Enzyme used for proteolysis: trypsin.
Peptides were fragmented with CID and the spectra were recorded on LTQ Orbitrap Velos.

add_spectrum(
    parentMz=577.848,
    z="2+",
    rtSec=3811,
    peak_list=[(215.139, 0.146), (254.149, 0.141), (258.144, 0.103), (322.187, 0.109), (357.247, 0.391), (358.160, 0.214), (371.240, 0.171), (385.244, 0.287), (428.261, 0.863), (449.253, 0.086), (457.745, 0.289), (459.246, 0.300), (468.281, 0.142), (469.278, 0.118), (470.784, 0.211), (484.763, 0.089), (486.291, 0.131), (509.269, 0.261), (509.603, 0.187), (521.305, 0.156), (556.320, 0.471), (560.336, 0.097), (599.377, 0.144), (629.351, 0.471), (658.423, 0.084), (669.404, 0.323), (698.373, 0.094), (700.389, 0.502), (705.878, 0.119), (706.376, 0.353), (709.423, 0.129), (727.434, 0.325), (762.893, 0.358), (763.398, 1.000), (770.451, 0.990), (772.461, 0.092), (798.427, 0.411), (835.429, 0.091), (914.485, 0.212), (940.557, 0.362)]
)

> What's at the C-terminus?
R (arginine).

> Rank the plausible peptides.
LTGITLQGPVR
Estimated probability: 99%
Other possibilities: none in contention

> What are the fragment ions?
215.139: b2
254.149: b3-H2O
357.247: a4
371.240: y3
385.244: b4
428.261: y4
468.281: b5-H2O
470.784: y9(2+)
486.291: b5
521.305: y10(2+)
556.320: y5
599.377: b6
669.404: y6
709.423: b7-H2O
727.434: b7
770.451: y7
940.557: y9

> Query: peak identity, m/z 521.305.
m/z 521.305 corresponds to y10(2+), i.e. the last 10 residues (TGITLQGPVR), charge 2+.

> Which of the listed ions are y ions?
y3, y4, y5, y6, y7, y9 and y10.